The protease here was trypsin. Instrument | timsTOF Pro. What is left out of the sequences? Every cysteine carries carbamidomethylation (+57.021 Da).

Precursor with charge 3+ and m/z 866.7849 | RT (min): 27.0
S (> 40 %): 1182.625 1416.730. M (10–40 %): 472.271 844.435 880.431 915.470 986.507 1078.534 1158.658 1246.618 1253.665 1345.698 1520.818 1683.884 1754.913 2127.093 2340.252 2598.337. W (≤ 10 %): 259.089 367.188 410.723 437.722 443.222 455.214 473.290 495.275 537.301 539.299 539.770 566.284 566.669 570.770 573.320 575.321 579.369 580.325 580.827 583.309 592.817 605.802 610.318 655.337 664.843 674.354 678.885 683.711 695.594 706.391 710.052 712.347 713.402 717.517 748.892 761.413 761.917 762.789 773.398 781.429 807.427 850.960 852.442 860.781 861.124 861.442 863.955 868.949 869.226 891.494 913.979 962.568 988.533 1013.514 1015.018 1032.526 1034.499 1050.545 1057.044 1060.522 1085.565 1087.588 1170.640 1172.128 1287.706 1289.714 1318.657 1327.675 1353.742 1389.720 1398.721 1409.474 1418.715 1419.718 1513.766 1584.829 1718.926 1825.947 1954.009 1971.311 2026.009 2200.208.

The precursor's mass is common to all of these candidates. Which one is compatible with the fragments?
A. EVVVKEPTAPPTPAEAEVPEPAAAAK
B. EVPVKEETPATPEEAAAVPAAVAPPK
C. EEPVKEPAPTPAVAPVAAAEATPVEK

C, which is EEPVKEPAPTPAVAPVAAAEATPVEK. A count of matched b and y ions gives 1 for A, 1 for B and 30 for C.

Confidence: 99%
Matched peaks: 472.271 y4 | 573.320 y5 | 773.398 y7 | 844.435 y8 | 915.470 y9 | 986.507 y10 | 1085.565 y11 | 1182.625 y12 | 1253.665 y13 | 1520.818 y16 | 1718.926 y18 | 2340.252 y24 | 1170.640 y24(2+) | 259.089 b2 | 455.214 b4 | 583.309 b5 | 712.347 b6 | 880.431 b8 | 1078.534 b10 | 539.770 b10(2+) | 1246.618 b12 | 1345.698 b13 | 1416.730 b14 | 1513.766 b15 | 1683.884 b17 | 1754.913 b18 | 1825.947 b19 | 2026.009 b21 | 1013.514 b21(2+) | 2127.093 b22 | 850.960 y18-H2O(2+) | 566.284 b5-NH3 | 1060.522 b10-H2O | 1327.675 b13-H2O | 664.843 b13-NH3(2+) | 1398.721 b14-H2O | 748.892 b15-NH3(2+) | 868.949 b18-H2O(2+) | 852.442 a8 | 1050.545 a10 | 860.781 p-H2O(3+) | 861.124 p-NH3(3+) | 2598.337 p | 537.301 internal PTPAVA